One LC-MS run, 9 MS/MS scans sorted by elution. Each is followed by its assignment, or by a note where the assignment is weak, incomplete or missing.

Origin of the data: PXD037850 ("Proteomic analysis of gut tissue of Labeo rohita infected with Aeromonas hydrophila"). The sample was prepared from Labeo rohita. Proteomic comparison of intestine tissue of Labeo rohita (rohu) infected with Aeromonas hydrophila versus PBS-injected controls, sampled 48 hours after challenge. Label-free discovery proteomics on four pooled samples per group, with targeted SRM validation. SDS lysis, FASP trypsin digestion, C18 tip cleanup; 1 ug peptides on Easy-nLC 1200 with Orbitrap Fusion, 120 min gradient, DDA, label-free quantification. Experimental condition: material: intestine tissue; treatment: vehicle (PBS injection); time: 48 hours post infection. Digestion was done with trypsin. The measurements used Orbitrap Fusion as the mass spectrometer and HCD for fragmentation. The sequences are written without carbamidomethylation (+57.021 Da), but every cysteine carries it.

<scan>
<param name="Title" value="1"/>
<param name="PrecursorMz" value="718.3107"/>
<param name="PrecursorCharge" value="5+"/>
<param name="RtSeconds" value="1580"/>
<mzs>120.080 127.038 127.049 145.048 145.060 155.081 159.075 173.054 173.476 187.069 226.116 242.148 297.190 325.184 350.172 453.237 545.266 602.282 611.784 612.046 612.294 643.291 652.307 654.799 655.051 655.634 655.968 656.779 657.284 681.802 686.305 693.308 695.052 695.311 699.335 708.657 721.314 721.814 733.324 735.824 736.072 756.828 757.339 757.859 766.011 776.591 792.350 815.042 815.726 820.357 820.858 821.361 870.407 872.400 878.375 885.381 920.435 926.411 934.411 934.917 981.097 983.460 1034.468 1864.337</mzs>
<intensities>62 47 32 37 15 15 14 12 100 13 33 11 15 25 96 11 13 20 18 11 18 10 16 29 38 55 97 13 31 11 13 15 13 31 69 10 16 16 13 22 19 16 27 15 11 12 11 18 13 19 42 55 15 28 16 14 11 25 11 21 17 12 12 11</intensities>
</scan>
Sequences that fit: unassigned

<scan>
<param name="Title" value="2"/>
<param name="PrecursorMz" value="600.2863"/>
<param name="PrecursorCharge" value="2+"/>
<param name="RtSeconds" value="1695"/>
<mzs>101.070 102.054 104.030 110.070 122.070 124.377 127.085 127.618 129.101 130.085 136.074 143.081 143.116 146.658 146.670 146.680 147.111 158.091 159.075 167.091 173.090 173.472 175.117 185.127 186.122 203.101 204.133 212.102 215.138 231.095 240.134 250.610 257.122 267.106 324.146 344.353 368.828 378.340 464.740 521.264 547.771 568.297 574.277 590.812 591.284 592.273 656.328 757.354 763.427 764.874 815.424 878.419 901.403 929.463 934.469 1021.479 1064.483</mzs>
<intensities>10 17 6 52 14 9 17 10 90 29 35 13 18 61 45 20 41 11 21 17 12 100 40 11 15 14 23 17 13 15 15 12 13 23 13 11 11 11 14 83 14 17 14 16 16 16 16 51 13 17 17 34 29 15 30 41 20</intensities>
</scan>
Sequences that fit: unknown

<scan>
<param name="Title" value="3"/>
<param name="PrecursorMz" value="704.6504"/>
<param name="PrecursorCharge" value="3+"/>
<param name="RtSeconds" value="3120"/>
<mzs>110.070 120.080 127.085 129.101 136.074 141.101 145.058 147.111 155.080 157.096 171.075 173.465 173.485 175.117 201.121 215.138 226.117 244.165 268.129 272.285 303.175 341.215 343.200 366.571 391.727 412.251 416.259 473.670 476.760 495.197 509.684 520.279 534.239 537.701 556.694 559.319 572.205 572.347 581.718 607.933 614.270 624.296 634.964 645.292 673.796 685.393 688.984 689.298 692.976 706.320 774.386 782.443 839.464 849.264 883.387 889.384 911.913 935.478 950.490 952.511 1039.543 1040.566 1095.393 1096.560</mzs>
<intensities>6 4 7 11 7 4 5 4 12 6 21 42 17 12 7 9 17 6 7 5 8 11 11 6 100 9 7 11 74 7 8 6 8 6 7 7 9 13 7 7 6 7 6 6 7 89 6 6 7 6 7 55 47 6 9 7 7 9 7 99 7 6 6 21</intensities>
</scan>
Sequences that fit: unidentified

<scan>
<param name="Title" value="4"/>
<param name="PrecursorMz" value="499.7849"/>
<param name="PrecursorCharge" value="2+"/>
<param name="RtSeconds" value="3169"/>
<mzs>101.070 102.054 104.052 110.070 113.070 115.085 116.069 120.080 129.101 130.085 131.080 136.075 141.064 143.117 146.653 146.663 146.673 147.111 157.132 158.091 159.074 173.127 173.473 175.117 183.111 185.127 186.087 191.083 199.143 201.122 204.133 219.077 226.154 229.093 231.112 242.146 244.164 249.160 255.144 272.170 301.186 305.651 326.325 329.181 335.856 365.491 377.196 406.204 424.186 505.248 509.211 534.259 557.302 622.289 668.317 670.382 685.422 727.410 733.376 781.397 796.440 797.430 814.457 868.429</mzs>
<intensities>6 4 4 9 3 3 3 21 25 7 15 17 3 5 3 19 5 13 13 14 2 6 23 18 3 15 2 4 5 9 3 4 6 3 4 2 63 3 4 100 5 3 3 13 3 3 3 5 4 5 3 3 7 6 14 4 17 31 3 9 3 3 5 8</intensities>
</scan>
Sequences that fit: none found

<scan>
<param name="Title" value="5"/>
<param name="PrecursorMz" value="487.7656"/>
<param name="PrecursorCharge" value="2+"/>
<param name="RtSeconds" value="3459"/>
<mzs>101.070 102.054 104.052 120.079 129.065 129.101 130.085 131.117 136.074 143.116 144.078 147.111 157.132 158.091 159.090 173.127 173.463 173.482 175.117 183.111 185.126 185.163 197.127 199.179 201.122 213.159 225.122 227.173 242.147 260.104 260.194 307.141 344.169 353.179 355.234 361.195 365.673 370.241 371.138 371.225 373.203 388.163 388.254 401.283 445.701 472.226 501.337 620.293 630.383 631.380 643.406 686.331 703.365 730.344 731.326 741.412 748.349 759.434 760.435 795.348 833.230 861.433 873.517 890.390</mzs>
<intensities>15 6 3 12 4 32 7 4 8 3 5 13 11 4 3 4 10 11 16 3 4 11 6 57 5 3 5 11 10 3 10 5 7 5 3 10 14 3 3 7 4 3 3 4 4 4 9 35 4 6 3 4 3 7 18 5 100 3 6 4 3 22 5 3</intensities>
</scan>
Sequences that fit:
1) IIQMQWR [85%]
Mods: none
Precursor mass error: -0.1 ppm
Explained intensity: 52%
Species: Labeo rohita
Order taken from the database: M4-Q5
Ions assigned: 748.349: y5, 199.179: a2, 620.293: y4, 861.433: y6, 731.326: y5-NH3, 175.117: y1, 101.070: Q immonium, 227.173: b2, 361.195: y2, 242.147: internal-IQ, 344.169: y2-NH3, 158.091: y1-NH3, 472.226: y3-NH3, 159.090: W immonium, 388.163: internal-QMQ, 104.052: M immonium, 260.104: internal-QM, 355.234: b3

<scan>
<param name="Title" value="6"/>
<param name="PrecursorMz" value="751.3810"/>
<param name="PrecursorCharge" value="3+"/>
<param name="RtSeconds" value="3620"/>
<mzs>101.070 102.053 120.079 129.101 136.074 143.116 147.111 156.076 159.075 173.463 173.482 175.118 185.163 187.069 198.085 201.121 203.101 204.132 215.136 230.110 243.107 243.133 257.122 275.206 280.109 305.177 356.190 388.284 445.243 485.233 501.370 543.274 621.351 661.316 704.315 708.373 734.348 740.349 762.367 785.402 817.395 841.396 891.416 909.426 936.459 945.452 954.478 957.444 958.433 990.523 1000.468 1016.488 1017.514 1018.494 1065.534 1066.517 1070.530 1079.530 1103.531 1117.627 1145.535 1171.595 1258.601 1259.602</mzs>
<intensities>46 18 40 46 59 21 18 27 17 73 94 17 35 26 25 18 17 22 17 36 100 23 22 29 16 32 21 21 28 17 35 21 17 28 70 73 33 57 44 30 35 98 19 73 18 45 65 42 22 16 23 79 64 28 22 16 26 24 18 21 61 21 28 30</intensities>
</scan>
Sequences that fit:
1) GEVEKEINGITQLTGNTYTGK [90%]
Mods: none
Precursor mass error: -5.3 ppm
Explained intensity: 28%
Species: Labeo rohita
Order taken from the database: G1-E2, V3-K5, E6-I7, N8-Q12, G15-Y18
Ions assigned: 841.396: y8, 1016.488: b19-NH3++, 954.478: y9, 136.074: Y immonium, 740.349: y7, 129.101: y1-H2O, 101.070: Q immonium, 305.177: y3, 785.402: b7, 187.069: b2, 204.132: y2, 543.274: b5, 102.053: E immonium, 147.111: y1, 159.075: a2

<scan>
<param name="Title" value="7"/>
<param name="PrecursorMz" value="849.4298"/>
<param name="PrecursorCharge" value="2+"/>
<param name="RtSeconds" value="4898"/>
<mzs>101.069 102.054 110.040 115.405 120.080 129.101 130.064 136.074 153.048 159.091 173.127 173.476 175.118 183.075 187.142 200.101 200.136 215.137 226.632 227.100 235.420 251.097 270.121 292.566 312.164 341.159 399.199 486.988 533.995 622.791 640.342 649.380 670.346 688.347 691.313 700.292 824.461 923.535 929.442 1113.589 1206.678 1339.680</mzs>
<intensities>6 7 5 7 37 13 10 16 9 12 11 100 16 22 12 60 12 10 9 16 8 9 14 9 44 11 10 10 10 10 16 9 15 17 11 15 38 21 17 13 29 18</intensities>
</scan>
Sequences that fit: unassigned

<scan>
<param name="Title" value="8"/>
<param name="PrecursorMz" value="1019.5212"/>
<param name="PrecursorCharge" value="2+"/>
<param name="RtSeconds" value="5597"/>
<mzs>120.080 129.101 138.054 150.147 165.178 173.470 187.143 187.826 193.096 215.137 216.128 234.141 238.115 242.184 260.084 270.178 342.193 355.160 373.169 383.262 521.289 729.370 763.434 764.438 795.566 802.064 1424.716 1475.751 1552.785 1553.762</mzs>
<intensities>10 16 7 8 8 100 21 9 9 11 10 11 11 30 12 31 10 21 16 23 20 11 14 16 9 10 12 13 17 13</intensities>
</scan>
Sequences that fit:
1) DGSLIQSQTTEMIISTVSK [90%]
Mods: none
Precursor mass error: -1.0 ppm
Explained intensity: 27%
Species: Labeo rohita
Order taken from the database: D1-S3, S7-I14, S15-V17, S18-K19
Ions assigned: 355.160: b4-H2O, 521.289: y5, 1552.785: y14, 373.169: b4, 129.101: y1-H2O, 260.084: b3, 1424.716: y13, 234.141: y2, 216.128: y2-H2O

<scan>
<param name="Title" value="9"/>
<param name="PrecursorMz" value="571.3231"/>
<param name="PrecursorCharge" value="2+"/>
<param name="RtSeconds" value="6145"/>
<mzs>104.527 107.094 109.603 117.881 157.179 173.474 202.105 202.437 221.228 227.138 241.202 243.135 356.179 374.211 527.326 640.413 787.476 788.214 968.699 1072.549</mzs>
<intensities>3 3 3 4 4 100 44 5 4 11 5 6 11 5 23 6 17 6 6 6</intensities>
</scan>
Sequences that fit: none found